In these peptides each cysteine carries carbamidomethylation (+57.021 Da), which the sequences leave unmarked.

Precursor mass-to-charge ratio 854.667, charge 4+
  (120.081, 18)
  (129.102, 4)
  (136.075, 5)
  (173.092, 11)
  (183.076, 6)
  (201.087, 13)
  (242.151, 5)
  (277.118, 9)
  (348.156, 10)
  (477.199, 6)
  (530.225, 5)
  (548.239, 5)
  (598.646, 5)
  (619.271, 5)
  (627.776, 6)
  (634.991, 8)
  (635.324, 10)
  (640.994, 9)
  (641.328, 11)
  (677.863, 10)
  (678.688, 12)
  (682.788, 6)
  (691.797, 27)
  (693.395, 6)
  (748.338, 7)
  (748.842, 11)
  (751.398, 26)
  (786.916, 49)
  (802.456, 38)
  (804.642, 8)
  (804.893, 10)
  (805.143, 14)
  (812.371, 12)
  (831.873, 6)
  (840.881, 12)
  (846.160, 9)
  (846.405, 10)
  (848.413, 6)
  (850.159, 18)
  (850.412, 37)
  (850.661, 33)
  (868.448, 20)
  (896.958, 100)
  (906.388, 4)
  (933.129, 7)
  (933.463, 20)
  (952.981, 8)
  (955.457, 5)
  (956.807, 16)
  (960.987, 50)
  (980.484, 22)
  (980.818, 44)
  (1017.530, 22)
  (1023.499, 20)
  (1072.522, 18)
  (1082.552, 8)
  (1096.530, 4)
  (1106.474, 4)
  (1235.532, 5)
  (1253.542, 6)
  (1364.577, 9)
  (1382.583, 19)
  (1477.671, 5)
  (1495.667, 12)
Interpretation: EAFEAASREDFELQGYAFEAAEEQLRRPR
Probability: 90%
Molecular formula: C149H223N43O50
Theoretical neutral mass: 3414.6229 Da
Intensity explained: 86%
Cleavages seen: 14 of 28
Protein: Beta-ureidopropionase (UPB1, Q9UBR1)
Protein's organism: Homo sapiens
What each peak is: 896.958 (y(15)++); 960.987 (y(16)++); 786.916 (y(13)++); 980.818 (y(25)+++ isotope); 850.412 (precursor-NH3++++); 850.661 (precursor-NH3++++ isotope); 691.797 (b(12)++); 751.398 (y(12)++); 980.484 (y(25)+++); 1017.530 (y(17)++); 868.448 (y(14)++); 933.463 (y(23)+++ isotope); 1023.499 (y(26)+++); 1382.583 (b(12)); 1072.522 (y(27)+++); 850.159 (precursor-H2O++++); 120.081 (immonium F); 956.807 (y(24)+++); 805.143 (y(27)++++ 2nd isotope); 201.087 (b(2)); 812.371 (b(14)++); 1495.667 (b(13)); 678.688 (y(17)+++); 840.881 (b(15)++); 641.328 (y(16)+++ isotope); 748.842 (b(13)++ isotope); 173.092 (a(2)); 348.156 (b(3)); 804.893 (y(27)++++ isotope); 677.863 (y(11)++); 1364.577 (b(12)-H2O); 277.118 (internal-FE); 640.994 (y(16)+++); 804.642 (y(27)++++); 933.129 (y(23)+++); 748.338 (b(13)++); 1253.542 (b(11)); 183.076 (b(2)-H2O); 477.199 (b(4)); 682.788 (b(12)-H2O++); 831.873 (b(15)-H2O++); 530.225 (b(5)-H2O); 548.239 (b(5)); 619.271 (b(6)); 1477.671 (b(13)-H2O); 242.151 (internal-LQ); 1235.532 (b(11)-H2O); 136.075 (immonium Y); 1106.474 (b(10))

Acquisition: The origin of the sample is Homo sapiens. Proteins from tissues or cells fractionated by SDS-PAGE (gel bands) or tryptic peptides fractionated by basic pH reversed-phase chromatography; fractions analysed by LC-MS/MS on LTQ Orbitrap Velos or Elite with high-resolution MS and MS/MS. Recorded for this sample: clinical group: histologically normal; time: adult; material: liver; extract: SDS-PAGE gel protein fractionation; method: gel fractionation, LTQ Orbitrap Velos; fraction: 01. Peptides were generated by digestion with trypsin. Fragmentation used: HCD.